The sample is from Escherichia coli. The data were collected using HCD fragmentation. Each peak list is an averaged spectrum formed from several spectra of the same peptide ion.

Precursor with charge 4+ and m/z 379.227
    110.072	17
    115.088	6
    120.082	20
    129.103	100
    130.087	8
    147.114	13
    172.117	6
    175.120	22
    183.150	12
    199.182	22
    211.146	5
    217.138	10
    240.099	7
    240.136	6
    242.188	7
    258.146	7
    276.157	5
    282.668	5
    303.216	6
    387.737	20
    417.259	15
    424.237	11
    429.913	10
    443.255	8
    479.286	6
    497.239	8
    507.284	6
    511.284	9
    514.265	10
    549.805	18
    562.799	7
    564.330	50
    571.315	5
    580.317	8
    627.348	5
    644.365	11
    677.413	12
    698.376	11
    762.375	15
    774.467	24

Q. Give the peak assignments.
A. 175.120 is y1 | 303.216 is y2 | 417.259 is y3 | 564.330 is y4 | 282.668 is y4++ | 677.413 is y5 | 774.467 is y6 | 387.737 is y6++ | 580.317 is y9++ | 644.365 is y10++ | 429.913 is y10+++ | 443.255 is y7-NH3++ | 507.284 is y8-NH3++ | 571.315 is y9-H2O++ | 199.182 is a2 | 183.150 is internal PL-CO | 211.146 is internal PL | 240.136 is internal KE-H2O | 242.188 is internal IK | 258.146 is internal KE | 514.265 is internal KEQQ | 120.082 is imm F

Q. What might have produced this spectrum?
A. LIKEQQPLFNKR, very high

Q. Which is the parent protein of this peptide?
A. Excinuclease cho (cho, P76213), residues 98 to 109.